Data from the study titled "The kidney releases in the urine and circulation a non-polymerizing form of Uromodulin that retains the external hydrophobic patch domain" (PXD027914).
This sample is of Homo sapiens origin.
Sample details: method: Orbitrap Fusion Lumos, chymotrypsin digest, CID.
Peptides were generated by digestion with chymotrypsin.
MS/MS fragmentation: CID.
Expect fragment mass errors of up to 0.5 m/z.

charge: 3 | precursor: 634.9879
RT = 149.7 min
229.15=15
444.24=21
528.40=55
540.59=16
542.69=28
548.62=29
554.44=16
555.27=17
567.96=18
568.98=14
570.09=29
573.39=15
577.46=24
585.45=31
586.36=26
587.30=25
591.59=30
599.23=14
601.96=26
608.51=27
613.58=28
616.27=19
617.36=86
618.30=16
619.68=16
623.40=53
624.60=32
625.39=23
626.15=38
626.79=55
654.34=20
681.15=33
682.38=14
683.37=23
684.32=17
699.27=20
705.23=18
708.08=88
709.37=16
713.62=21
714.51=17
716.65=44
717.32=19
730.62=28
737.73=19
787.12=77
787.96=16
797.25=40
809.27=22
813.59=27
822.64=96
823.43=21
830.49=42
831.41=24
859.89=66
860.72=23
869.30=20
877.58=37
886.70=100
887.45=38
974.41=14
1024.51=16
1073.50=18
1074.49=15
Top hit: AQIQEM[+15.9949]IGSVEEQLAQL - high, 90%
Modifications: oxidation on M6 | Molecular formula: C80H135N21O30S | Intensity explained: 31% | Cleavages seen: 9 of 16 | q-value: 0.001 | Source protein: Keratin, type I cytoskeletal 14 (KRT14, P02533) | Position in protein: 371-387 | Species: Homo sapiens
Labelled peaks: 444.24 -> y4 or b8²⁺, 554.44 -> y5-H2O, 601.96 -> b11²⁺, 683.37 -> y6-H2O, 699.27 -> b6-H2O, 717.32 -> b6, 730.62 -> b13²⁺, 787.12 -> b14²⁺, 822.64 -> b15²⁺, 830.49 -> y7, 831.41 -> y7+i, 877.58 -> b16-H2O²⁺, 886.70 -> b16²⁺, 887.45 -> b8, 974.41 -> b9, 1073.50 -> y10 or b10